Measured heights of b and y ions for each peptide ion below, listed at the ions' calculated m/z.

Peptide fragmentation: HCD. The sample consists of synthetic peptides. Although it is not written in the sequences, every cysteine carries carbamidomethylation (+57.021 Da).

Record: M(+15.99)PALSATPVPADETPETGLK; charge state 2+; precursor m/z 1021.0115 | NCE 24
147.11(3%) y1
245.10(28%) b2
260.20(1%) y2
316.13(24%) b3
317.22(5%) y3
418.27(6%) y4
429.22(51%) b4
516.25(22%) b5
579.29(6%) y11²⁺
587.29(26%) b6
644.36(24%) y6
677.35(4%) y13²⁺
688.33(69%) b7
727.87(3%) y14²⁺
745.41(7%) y7
763.39(1%) y15²⁺
785.39(1%) b8
863.45(1%) y17²⁺
874.45(8%) y8
884.45(21%) b9
898.97(3%) y18²⁺
947.49(3%) y19²⁺
1052.54(1%) b11
1060.52(2%) y10
1157.57(51%) y11
1167.57(1%) b12
1256.64(4%) y12
1296.61(1%) b13
1353.69(100%) y13
1397.66(3%) b14
1454.74(26%) y14
1525.77(13%) y15
1612.81(22%) y16
1623.76(1%) b16
1725.89(4%) y17

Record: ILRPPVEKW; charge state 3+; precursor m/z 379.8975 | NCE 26
192.14(1%) b3²⁺
205.10(8%) y1
227.18(2%) b2
240.67(1%) b4²⁺
289.19(1%) b5²⁺
329.68(1%) y5²⁺
333.19(5%) y2
338.73(1%) b6²⁺
378.21(1%) y6²⁺
383.28(2%) b3
403.25(1%) b7²⁺
456.26(31%) y7²⁺
462.23(4%) y3
467.30(1%) b8²⁺
480.33(2%) b4
512.80(100%) y8²⁺
561.30(1%) y4
658.36(1%) y5
676.45(1%) b6
755.41(6%) y6
805.49(1%) b7

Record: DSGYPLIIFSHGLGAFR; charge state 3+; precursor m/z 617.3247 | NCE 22
175.12(1%) y1
203.07(5%) b2
260.09(7%) b3
422.72(1%) y8²⁺
423.15(10%) b4
450.25(1%) y4
496.26(2%) y9²⁺
520.20(1%) b5
552.80(4%) y10²⁺
609.34(4%) y11²⁺
620.35(1%) y6
665.89(2%) y12²⁺
714.41(100%) y13²⁺
757.41(1%) y7
795.94(3%) y14²⁺
824.45(18%) y15²⁺
844.44(1%) y8
991.51(1%) y9
1104.59(1%) y10